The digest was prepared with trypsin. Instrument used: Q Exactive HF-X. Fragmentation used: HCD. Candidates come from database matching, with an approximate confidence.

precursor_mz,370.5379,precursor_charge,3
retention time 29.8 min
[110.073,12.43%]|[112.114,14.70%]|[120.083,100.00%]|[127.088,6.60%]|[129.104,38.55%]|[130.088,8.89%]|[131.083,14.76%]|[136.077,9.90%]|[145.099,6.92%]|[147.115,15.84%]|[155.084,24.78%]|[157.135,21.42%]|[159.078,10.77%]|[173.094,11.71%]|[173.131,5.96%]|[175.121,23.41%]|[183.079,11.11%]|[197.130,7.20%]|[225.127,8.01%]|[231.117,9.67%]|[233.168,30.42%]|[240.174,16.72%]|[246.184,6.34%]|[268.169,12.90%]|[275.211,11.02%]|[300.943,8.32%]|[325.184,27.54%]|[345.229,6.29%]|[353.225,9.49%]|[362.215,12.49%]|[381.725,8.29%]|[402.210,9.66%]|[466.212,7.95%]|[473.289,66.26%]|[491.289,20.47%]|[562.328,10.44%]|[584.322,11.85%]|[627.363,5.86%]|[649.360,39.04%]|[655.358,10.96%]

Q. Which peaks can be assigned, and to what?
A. y1 +K = 147.12; y2 +K = 275.21; y4 +SE = 491.29; y5 +A = 562.33; y6 +S = 649.36; y6^2 = 325.18; y7^2 +I = 381.73; y1-H2O = 129.10; y1-NH3 = 130.09; b2-H2O = 183.08; a2 = 173.09; imm F = 120.08

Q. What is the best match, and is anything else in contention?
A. EAFISASEKK
ID confidence: 99%
Lower-ranked matches: nothing close

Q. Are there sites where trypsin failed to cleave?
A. After K9; 1 in total.

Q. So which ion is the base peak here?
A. Ion imm F is the peak at m/z 120.083: the immonium ion of phenylalanine.

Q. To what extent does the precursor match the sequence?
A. Theoretical m/z 370.5328; mass error +13.9 ppm.

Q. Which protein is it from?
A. PTS sugar transporter subunit IIB (KII88_07930, A0AB35G1N6, Leuconostoc gelidum), residues 45 to 54; the same sequence is also encoded elsewhere (other genes: 1).